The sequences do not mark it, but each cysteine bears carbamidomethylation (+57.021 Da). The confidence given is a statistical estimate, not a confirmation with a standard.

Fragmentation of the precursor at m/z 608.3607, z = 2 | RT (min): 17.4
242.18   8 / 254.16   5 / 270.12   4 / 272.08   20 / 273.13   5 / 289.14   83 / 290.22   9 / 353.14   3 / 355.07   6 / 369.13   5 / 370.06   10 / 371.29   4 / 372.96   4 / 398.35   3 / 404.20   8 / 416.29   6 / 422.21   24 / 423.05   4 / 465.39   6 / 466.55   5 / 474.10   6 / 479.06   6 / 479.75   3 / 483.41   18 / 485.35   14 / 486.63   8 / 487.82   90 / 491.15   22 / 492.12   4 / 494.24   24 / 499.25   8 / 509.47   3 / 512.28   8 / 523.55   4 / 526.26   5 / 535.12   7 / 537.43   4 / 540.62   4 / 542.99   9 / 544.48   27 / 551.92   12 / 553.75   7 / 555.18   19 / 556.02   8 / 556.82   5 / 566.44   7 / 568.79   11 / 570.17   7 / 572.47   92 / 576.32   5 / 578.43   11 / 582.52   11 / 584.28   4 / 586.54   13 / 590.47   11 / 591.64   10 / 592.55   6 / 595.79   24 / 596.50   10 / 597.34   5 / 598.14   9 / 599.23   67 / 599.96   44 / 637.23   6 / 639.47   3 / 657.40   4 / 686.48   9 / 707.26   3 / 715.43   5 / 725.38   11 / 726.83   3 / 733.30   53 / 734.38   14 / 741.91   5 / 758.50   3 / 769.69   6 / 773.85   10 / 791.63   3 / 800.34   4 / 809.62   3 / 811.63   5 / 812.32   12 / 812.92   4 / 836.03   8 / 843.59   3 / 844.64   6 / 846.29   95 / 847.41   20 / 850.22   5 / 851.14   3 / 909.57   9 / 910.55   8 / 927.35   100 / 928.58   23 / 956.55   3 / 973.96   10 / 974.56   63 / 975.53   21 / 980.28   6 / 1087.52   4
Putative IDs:
* LKKLELSDNR (0.98)
Error: +7.0 ppm
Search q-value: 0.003
From protein: Acidic leucine-rich nuclear phosphoprotein 32 family member A (ANP32A, P39687)
Protein positions: 66-75
Observed mass: 1214.707 Da
Matched peaks:
242.18  b2
272.08  y2-NH3
289.14  y2
353.14  b3-NH3
370.06  b3
404.20  y3
465.39  b4-H2O
474.10  y4-NH3
483.41  b4
487.82  y8 2+
491.15  y4
492.12  y4 iso1
551.92  y9 2+
599.23  precursor-H2O 2+
725.38  b6
733.30  y6
734.38  y6 iso1
812.32  b7
846.29  y7
847.41  y7 iso1
909.57  b8-H2O
927.35  b8
956.55  y8-H2O
974.56  y8
975.53  y8 iso1

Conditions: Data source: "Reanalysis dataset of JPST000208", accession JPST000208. Source species: Homo sapiens. Recorded for this sample: material: cultured cells; health: colorectal cancer; mixed cell lines: SW480 (non-metastatic) and SW620 (metastatic). For digestion, trypsin was used. Instrument = LTQ Orbitrap Velos. Fragment masses are of low resolution, good to about 0.5 m/z.